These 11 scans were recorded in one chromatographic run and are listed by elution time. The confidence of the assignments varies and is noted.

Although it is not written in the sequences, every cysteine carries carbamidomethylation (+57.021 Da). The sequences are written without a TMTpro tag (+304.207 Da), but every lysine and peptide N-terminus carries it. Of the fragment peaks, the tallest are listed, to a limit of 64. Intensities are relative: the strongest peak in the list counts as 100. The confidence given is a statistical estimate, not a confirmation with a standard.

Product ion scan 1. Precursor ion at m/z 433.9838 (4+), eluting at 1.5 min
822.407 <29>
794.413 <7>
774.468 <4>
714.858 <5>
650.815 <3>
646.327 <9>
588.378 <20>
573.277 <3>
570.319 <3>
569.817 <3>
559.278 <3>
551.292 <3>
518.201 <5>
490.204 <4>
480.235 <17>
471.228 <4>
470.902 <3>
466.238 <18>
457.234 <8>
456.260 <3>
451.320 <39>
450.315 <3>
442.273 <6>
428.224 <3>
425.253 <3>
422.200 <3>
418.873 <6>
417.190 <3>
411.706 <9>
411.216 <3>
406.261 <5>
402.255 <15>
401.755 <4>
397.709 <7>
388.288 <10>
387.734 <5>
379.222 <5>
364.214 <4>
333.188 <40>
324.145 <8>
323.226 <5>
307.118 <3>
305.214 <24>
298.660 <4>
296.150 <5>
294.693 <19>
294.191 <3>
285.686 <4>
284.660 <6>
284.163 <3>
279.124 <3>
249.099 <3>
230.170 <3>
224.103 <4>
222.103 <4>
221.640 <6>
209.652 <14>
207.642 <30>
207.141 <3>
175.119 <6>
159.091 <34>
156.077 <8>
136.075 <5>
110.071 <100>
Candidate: HN(-nh3)GPEHWHK
Reliability: 0.75
Also possible: another sequence or form [0.25]
Interpreted peaks:
  451.32 y1
  588.38 y2
  294.69 y2^2
  387.73 y3^2
  456.26 y4^2
  646.33 y8^2
  442.27 b1
  221.64 b1^2
  298.66 b3^2
  822.41 b5
  411.71 b5^2
  480.24 b6^2
  573.28 b7^2
  379.22 y3-NH3^2
  471.23 b6-H2O^2
  794.41 a5
  296.15 internal-HW-CO
  324.15 internal-HW
  110.07 imm(H)
  159.09 imm(W)
  305.21 cleaved tag

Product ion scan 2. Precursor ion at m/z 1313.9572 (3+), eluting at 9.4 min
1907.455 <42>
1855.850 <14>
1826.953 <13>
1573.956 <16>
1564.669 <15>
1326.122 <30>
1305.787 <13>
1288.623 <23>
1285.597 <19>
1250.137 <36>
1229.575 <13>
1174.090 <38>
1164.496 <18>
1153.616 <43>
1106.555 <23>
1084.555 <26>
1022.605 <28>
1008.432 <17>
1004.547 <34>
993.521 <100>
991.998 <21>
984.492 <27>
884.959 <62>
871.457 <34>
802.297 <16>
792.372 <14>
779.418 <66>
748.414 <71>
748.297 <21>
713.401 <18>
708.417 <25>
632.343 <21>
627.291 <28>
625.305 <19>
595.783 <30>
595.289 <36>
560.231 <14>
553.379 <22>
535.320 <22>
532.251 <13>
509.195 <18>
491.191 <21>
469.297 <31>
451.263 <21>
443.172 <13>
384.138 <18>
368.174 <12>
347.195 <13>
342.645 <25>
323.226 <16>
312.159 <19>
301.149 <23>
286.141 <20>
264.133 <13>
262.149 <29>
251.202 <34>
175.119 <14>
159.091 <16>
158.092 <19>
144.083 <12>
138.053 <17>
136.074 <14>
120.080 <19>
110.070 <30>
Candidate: KAESQCLCPSGWAGAYCDVPNVSCDIAASR via the M+2 peak
Reliability: 0.80
Also possible: another sequence or form [0.20]
Interpreted peaks:
  175.12 y1
  262.15 y2
  632.34 y6
  792.37 y7
  595.29 y11^2
  1288.62 y12
  469.30 b3^2
  713.40 b7^2
  1826.95 b11
  1106.56 b15^2
  158.09 y1-NH3
  136.07 imm(Y)
  159.09 imm(W)

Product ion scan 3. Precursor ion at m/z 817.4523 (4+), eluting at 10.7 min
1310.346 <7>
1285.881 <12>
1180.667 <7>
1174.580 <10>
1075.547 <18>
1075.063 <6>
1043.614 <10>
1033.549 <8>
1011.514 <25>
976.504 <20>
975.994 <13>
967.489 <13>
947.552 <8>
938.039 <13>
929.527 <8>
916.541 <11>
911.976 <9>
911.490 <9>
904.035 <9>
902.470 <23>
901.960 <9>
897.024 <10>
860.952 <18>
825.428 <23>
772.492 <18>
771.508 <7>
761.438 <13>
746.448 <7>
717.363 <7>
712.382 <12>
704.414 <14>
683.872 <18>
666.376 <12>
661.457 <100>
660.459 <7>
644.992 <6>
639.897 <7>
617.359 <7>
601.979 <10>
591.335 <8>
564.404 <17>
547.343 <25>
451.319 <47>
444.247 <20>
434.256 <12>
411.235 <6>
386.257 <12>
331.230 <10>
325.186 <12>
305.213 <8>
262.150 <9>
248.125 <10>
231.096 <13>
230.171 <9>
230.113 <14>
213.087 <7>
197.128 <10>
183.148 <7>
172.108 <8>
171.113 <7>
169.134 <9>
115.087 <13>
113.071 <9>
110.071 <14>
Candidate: ELPGQTLHWGPEATEAAGRGLQPLK via the M+2 peak
Reliability: 0.95
Also possible: ELPGQTLHWGPEATEAAGRGLQ(deam)PLK via the M+1 peak [0.05]
Mods: only the fixed ones
Order not fixed by the main ion series: P3-L7, P11-E12, A17-G18, R19-Q22
Interpreted peaks, taking the likeliest candidate:
  451.32 y1
  564.40 y2
  661.46 y3
  331.23 y3^2
  434.26 b1
  547.34 b2
  1043.61 b7
  1180.67 b8
  683.87 b9^2
  712.38 b10^2
  825.43 b12^2
  860.95 b13^2
  911.49 b14^2
  975.99 b15^2
  1011.51 b16^2
  1075.55 b18^2
  771.51 y4-H2O
  772.49 y4-NH3
  902.47 b14-H2O^2
  967.49 b15-NH3^2
  171.11 internal-GL
  213.09 internal-TE-H2O
  230.11 internal-QT
  231.10 internal-TE
  110.07 imm(H)
  305.21 cleaved tag
  976.50 b15^2 13C

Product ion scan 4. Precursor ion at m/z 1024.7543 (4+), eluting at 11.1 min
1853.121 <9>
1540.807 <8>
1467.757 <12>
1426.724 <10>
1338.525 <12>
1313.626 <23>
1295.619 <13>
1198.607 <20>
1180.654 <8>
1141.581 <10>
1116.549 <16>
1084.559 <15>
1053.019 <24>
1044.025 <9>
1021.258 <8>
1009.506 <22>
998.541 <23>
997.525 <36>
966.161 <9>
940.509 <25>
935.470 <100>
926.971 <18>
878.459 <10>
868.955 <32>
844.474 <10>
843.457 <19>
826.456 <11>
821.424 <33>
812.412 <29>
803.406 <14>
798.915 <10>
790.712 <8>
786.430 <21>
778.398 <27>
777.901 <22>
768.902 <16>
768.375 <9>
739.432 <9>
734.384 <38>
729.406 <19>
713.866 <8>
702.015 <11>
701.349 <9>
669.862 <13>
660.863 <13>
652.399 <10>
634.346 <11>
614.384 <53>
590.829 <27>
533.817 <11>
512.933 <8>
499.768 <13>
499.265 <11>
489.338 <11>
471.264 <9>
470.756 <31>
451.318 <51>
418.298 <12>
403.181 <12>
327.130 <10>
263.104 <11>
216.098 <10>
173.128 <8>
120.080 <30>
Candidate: LAYSSAM(ox)LSSAESSLDFSQSSSLLNGGSGPGGDYK via the M+1 peak
Reliability: 0.50
Also possible: LAYSSAM(ox)LSSAESSLDFSQSSSLLN(deam)GGSGPGGDYK [0.40]
Interpreted peaks, taking the likeliest candidate:
  451.32 y1
  614.38 y2
  729.41 y3
  786.43 y4
  843.46 y5
  940.51 y6
  470.76 y6^2
  997.53 y7
  499.27 y7^2
  1084.56 y8
  1141.58 y9
  1198.61 y10
  418.30 b1
  489.34 b2
  652.40 b3
  739.43 b4
  826.46 b5
  1295.62 y11-NH3
  1180.65 b9-CH4SO
  1467.76 b12-CH4SO
  327.13 internal-PGGD
  403.18 internal-SSLD
  120.08 imm(F)
  499.77 y7^2 13C

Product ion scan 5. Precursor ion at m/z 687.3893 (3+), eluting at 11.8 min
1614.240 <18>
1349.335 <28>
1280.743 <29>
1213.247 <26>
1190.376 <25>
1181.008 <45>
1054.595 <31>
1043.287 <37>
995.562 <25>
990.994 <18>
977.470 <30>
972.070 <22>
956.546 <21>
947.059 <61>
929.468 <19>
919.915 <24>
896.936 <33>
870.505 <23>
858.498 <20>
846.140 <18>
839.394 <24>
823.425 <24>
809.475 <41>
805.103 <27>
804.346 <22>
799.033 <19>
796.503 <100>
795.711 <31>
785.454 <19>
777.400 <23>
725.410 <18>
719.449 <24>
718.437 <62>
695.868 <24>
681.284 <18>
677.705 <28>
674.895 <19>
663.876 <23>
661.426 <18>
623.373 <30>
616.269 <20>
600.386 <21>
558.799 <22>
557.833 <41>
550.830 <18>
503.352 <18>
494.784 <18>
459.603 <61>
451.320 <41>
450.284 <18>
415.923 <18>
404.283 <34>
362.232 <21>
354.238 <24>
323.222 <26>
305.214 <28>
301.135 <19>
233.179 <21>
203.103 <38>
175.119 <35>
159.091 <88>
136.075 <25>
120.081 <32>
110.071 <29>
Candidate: VVSAGWTEEPVALIQR via the M+1 peak
Reliability: 0.99
Mods: only the fixed ones
Order not fixed by the main ion series: S3-A4, W6-T7, P10-V11, A12-Q15
Interpreted peaks:
  175.12 y1
  600.39 y5
  796.50 y7
  1054.60 y9
  404.28 b1
  503.35 b2
  661.43 b4
  718.44 b5
  159.09 imm(W)
  305.21 cleaved tag

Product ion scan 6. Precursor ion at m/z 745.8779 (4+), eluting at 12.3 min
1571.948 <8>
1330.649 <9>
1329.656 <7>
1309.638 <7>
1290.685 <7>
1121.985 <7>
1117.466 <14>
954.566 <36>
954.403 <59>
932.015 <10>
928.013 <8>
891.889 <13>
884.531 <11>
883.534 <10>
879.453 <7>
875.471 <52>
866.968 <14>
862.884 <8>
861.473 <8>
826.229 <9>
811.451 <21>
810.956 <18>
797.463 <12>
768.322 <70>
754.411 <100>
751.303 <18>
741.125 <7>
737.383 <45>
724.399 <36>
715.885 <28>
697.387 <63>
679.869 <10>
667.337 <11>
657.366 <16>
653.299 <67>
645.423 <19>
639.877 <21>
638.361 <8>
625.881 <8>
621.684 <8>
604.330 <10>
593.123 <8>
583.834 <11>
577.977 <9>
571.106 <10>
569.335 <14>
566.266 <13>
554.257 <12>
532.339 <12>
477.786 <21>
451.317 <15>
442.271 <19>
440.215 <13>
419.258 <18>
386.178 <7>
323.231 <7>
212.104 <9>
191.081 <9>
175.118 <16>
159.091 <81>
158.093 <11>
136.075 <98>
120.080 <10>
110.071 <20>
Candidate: NIITHAPNLDNIELYWN(deam)SYNNR via the M+1 peak
Reliability: 0.90
Mods: deamidation on N17
Order not fixed by the main ion series: T4-H5, P7-L9, Y19-N21
Interpreted peaks:
  175.12 y1
  566.27 y4
  653.30 y5
  768.32 y6
  954.40 y7
  1117.47 y8
  419.26 b1
  532.34 b2
  645.42 b3
  883.53 b5
  442.27 b5^2
  954.57 b6
  477.79 b6^2
  639.88 b9^2
  697.39 b10^2
  754.41 b11^2
  810.96 b12^2
  875.47 b13^2
  932.02 b14^2
  158.09 y1-NH3
  386.18 y3-NH3
  751.30 y6-NH3
  866.97 b13-NH3^2
  741.13 precursor-H2O^4
  212.10 internal-PN
  440.22 internal-PNLD
  554.26 internal-PNLDN
  667.34 internal-PNLDNI
  110.07 imm(H)
  136.08 imm(Y)
  159.09 imm(W)
  811.45 b12^2 13C
  884.53 b5 13C

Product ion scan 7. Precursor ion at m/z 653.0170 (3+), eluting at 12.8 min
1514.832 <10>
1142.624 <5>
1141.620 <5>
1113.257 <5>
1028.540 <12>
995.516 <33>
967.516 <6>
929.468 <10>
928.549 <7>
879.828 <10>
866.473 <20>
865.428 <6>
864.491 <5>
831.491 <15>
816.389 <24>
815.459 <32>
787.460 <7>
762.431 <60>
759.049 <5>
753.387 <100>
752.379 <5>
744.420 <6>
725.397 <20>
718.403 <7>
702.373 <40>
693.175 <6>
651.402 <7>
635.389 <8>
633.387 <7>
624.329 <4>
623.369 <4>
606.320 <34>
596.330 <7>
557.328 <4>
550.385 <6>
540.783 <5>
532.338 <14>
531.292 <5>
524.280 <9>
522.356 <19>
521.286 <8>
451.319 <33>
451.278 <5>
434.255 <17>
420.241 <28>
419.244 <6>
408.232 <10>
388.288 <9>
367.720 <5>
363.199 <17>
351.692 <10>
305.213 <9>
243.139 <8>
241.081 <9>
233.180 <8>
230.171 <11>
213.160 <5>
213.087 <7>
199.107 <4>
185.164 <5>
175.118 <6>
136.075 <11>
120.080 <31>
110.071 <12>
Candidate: DWFIEMPT(-h2o)EAK
Reliability: 0.80
Also possible: DWFIEMPTE(-h2o)AK [0.05]
Interpreted peaks, taking the likeliest candidate:
  451.32 y1
  522.36 y2
  651.40 y3
  367.72 y4^2
  831.49 y5
  420.24 b1
  606.32 b2
  753.39 b3
  866.47 b4
  995.52 b5
  633.39 y3-H2O
  725.40 a3
  967.52 a5
  213.09 internal-T(-h2o)E
  120.08 imm(F)
  305.21 cleaved tag

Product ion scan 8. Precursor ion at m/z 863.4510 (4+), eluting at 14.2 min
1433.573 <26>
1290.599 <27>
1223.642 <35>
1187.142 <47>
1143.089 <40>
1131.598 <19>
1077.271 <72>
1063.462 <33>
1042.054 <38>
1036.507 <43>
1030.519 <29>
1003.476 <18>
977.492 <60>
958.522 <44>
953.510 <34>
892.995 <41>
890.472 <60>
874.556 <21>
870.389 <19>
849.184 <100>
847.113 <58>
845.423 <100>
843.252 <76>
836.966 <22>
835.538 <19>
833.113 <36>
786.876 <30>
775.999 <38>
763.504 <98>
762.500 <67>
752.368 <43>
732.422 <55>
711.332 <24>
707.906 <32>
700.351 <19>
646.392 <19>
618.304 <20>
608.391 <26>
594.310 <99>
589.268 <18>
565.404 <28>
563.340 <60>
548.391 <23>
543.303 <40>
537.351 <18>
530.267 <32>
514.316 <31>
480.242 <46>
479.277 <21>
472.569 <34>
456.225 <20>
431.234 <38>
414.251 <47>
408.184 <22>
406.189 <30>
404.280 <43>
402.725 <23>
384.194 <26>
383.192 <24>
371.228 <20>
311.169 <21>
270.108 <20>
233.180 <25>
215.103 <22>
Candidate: SSDPLGDTASN(deam)LGSAVDELMRHQPTLK via the M+2 peak
Reliability: 0.40
Also possible: SSDPLGDTASNLGSAVDELMRHQ(deam)PTLK via the M+2 peak [0.15]; another sequence or form [0.45]
Interpreted peaks, taking the likeliest candidate:
  762.50 y4
  514.32 y6^2
  479.28 b2
  594.31 b3
  763.50 y4 13C

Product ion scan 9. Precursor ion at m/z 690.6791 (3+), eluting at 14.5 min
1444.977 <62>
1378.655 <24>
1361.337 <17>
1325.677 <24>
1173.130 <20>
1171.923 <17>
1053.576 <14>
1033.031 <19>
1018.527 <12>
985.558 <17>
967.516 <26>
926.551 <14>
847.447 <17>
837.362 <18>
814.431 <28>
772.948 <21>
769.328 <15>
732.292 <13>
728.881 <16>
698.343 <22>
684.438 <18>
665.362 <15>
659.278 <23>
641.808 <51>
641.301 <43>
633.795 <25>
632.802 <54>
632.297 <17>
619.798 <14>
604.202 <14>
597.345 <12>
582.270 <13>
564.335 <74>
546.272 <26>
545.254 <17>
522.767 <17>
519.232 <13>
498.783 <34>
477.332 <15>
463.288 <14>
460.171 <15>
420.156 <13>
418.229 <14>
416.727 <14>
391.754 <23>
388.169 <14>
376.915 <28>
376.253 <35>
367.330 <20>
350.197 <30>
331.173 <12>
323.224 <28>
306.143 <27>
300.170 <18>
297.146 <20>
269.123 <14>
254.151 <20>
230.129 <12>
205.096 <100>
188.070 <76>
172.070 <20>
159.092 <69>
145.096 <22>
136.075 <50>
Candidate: ASTPNGYDNGIIWATW
Reliability: 0.60
Also possible: another sequence or form [0.40]
Interpreted peaks:
  205.10 y1
  306.14 y2
  376.25 b1
  463.29 b2
  564.34 b3
  545.25 y4-H2O
  814.43 b6-H2O
  269.12 internal-PNG
  136.08 imm(Y)
  159.09 imm(W)

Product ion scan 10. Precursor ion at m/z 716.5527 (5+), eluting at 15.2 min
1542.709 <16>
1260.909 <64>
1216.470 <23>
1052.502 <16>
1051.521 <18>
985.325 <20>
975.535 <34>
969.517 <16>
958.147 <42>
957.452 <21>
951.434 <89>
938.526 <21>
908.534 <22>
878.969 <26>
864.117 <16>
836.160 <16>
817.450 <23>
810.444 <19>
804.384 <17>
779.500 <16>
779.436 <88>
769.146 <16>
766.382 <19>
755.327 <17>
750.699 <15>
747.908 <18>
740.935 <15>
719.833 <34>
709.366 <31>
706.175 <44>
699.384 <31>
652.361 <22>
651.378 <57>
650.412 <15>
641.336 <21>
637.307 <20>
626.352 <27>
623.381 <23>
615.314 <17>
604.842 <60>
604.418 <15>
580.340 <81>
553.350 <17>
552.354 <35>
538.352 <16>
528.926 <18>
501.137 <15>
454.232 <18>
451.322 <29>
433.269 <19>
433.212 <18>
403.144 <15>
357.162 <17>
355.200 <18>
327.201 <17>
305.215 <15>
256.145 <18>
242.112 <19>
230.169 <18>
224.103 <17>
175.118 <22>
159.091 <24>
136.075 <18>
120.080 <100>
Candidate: AGFAQPSGLSLASEDPWSCLFVADSESSTVR via the M+3 peak
Reliability: 0.60
Also possible: another sequence or form [0.40]
Interpreted peaks:
  175.12 y1
  951.43 y9
  433.27 b2
  580.34 b3
  651.38 b4
  779.44 b5
  623.38 a4
  224.10 internal-PSG-H2O
  242.11 internal-PSG
  403.14 internal-ASED
  120.08 imm(F)
  159.09 imm(W)
  305.22 cleaved tag

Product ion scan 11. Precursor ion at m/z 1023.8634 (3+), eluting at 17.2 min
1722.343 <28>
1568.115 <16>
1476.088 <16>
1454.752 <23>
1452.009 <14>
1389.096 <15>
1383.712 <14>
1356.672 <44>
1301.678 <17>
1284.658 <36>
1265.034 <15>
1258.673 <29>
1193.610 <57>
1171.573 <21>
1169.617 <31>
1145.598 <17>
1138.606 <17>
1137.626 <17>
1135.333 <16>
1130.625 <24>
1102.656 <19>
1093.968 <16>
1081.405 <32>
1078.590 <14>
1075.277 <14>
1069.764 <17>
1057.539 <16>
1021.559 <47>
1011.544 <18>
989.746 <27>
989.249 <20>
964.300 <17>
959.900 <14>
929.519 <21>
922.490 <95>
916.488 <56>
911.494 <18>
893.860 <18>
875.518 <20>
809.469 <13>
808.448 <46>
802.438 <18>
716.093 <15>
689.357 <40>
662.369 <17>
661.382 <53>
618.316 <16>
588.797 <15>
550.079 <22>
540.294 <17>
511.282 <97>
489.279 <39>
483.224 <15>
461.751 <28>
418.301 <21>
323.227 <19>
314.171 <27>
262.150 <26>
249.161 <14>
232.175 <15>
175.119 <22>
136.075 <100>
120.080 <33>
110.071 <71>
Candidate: LQDFNVGDYIEAVLDR(cit)NLAENISR
Reliability: 0.90
Mods: citrullination on R16
Precursor mass error: -1.8 ppm
Order not fixed by the main ion series: Q2-D3, I10-V13, L14-R16, N21-I22
Interpreted peaks:
  175.12 y1
  262.15 y2
  489.28 y4
  618.32 y5
  689.36 y6
  802.44 y7
  916.49 y8
  1301.68 y11
  418.30 b1
  661.38 b3
  808.45 b4
  922.49 b5
  1021.56 b6
  1078.59 b7
  1193.61 b8
  1356.67 b9
  1171.57 y10-NH3
  1284.66 y11-NH3
  1383.71 y12-NH3
  1454.75 y13-NH3
  314.17 internal-IEA
  120.08 imm(F)
  136.08 imm(Y)

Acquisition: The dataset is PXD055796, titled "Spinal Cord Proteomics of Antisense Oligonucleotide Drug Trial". The sample was obtained from Homo sapiens. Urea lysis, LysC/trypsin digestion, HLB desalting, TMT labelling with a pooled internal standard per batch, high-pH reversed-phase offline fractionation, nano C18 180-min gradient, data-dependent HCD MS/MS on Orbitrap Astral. The sample: run type: fraction series; material: spinal cord tissue; extract: high-pH reversed-phase peptide fraction; fraction: 86. Cleavage enzyme: trypsin. How were the spectra acquired? On Orbitrap Astral, using HCD.